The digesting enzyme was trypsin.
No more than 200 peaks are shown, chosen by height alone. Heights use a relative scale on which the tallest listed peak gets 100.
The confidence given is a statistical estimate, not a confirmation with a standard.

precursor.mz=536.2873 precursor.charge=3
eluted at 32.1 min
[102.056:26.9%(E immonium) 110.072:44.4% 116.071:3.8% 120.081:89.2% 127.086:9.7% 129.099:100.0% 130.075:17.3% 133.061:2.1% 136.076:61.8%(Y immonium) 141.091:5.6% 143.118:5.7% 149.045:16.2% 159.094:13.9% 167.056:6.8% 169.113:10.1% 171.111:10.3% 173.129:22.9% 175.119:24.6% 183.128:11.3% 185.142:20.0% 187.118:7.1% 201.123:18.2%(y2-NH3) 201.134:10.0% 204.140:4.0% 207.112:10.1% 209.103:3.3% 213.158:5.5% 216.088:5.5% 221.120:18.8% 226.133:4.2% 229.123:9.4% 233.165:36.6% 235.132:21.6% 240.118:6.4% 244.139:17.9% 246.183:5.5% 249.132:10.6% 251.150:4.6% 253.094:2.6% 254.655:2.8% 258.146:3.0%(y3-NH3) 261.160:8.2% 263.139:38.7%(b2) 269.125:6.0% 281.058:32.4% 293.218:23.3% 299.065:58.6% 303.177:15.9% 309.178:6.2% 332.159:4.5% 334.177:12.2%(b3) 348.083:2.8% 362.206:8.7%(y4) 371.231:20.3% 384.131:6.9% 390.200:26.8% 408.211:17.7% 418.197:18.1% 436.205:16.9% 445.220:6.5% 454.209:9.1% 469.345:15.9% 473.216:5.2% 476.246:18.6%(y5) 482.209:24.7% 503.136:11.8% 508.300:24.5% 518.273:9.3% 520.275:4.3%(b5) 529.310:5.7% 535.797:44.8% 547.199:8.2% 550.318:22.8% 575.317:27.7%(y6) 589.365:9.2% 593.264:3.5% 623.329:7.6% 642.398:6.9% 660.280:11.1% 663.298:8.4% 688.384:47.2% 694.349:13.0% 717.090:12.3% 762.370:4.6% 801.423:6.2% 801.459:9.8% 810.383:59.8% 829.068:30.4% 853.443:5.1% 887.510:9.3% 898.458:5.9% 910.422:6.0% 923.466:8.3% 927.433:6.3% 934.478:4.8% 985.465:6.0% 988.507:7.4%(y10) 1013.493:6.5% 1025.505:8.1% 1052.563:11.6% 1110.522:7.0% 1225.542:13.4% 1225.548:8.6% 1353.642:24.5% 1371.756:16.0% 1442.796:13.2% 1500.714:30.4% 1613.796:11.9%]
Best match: VYAVSVGNELVNSGAK
Reliability: 90%
Modified residues: none
Molecular formula: C70H115N19O24
Monoisotopic mass: 1605.8362 Da
Error: +2.4 ppm
Intensity explained: 13%
Cleavages seen: 7 of 15
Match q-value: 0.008
Stretches of unproven order: V1-Y2, V4-S5, G7-L10, S13-K16